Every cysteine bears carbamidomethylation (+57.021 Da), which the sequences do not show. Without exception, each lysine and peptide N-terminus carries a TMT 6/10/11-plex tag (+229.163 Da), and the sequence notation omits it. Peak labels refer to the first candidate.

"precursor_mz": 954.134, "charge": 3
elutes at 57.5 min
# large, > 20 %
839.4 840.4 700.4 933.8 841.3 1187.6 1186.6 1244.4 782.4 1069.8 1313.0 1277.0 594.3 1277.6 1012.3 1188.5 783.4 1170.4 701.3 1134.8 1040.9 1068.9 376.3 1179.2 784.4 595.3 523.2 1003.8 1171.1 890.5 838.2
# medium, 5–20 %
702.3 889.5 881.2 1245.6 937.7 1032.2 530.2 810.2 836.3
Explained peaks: 376.3 is y(1) +K | 523.2 is y(2) +M(ox) | 594.3 is y(3) +A | 782.4 is y(5) +GM | 839.4 is y(6) +G | 838.2 is y(14)^2+ | 530.2 is b(3) +N(deam)GQ | 700.4 is b(5) +AV | 1186.6 is b(10) | 889.5 is b(16)^2+ | 1068.9 is b(20)^2+ | 701.3 is b(5) iso1 | 840.4 is y(6) iso1
Putative IDs:
* N(deam)GQAVGTNTIGSSEACMLGGMAM(ox)K (prob. 0.80)
* NGQ(deam)AVGTNTIGSSEACMLGGMAM(ox)K (prob. 0.05)
* none of these (prob. 0.15)
Too few site-determining ions to place the modification firmly.
Neutral mass: 2859.380 Da

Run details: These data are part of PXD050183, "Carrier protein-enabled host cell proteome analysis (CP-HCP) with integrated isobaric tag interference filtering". The sample was sourced from Escherichia coli. The study tests how a high-abundance recombinant protein (BSA) interferes with quantification of E. coli host cell proteins in TMT-multiplexed carrier-proteome experiments. It compares MS2 and MS3 (SPS with real-time search) acquisition methods and introduces an interference detection channel to flag co-isolation and co-fragmentation. Digest: trypsin. The measurements used Orbitrap Fusion as the mass spectrometer and CID for fragmentation. Low-resolution MS/MS; allow 0.5 m/z on fragment masses.